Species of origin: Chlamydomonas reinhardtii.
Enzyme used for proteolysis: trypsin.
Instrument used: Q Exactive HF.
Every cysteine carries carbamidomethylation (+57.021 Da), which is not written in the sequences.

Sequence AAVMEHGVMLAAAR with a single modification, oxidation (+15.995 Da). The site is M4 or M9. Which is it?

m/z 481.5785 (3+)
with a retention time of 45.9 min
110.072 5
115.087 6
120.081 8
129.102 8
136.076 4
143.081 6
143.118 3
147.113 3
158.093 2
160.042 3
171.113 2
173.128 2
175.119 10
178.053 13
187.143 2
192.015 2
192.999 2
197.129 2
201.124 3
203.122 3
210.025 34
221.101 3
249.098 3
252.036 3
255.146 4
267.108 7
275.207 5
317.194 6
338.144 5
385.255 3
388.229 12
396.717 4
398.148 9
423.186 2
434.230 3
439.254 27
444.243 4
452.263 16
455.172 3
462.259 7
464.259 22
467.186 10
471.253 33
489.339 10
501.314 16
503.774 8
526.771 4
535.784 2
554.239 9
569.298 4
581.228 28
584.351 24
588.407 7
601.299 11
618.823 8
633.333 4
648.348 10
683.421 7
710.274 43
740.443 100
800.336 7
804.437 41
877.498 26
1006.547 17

The observation of y9^2+ at 471.253, y6 at 648.348 and y8 at 804.437 is consistent with M9 and inconsistent with M4. The answer is M9, corresponding to AAVMEHGVM[+15.9949]LAAAR.

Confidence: high, 99%
Peak assignments:
110.072  immonium H
115.087  a2
143.081  b2
158.093  y1-17
175.119  y1
317.194  y3
388.229  y4
398.148  internal MEH
439.254  y9-64^2+
455.172  internal MEHG
471.253  y9^2+
501.314  y5
503.774  y10-64^2+
526.771  y10-18^2+
535.784  y10^2+
569.298  y11-64^2+
584.351  y6-64
601.299  y11^2+
648.348  y6
683.421  y7-64
740.443  y8-64
804.437  y8
877.498  y9-64
1006.547  y10-64